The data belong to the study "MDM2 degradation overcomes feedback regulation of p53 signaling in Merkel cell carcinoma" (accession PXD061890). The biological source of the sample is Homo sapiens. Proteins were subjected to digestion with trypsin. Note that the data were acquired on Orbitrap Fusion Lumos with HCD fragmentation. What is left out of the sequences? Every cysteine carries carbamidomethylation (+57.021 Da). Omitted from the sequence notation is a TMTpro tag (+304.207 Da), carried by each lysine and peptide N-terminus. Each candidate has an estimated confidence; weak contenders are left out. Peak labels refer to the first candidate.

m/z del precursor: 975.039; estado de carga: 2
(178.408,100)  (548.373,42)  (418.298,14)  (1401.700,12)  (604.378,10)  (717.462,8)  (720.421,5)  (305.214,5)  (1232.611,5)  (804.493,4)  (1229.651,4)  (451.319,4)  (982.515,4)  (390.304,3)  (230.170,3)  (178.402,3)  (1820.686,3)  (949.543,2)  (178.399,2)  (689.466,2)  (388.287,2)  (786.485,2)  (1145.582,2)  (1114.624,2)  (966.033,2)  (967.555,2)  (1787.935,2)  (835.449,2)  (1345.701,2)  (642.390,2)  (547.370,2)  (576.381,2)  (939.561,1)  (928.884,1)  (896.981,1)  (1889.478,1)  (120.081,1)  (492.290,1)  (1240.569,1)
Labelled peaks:
ion	m/z
imm. F	120.081
cleaved tag	305.214
a(1)	390.304
b(1)	418.298
y(1)	451.319
y(2)	548.373
a(2)	576.381
b(2)	604.378
a(3)	689.466
b(3)	717.462
y(4)	720.421
b(4)-H2O	786.485
b(4)	804.493
y(5)	835.449
a(5)	939.561
b(5)-H2O	949.543
prec-H2O(2+)	966.033
b(5)	967.555
y(6)	982.515
b(6)	1114.624
y(7)	1145.582
b(7)	1229.651
y(8)	1232.611
y(9)	1345.701
b(9)	1401.700
Matches:
1) LWISYFDGDPK	high
Mods: only the fixed ones
Formula: C81[13C]14H139N15[15N]4O24
Cleavages seen: 9 of 10
Protein: Alanine--tRNA ligase, mitochondrial (AARS2, Q5JTZ9)
Position in protein: 167-177
Taxon: Homo sapiens
Precursor neutral mass: 1948.063 Da
Residues whose order the peaks leave open: G8-D9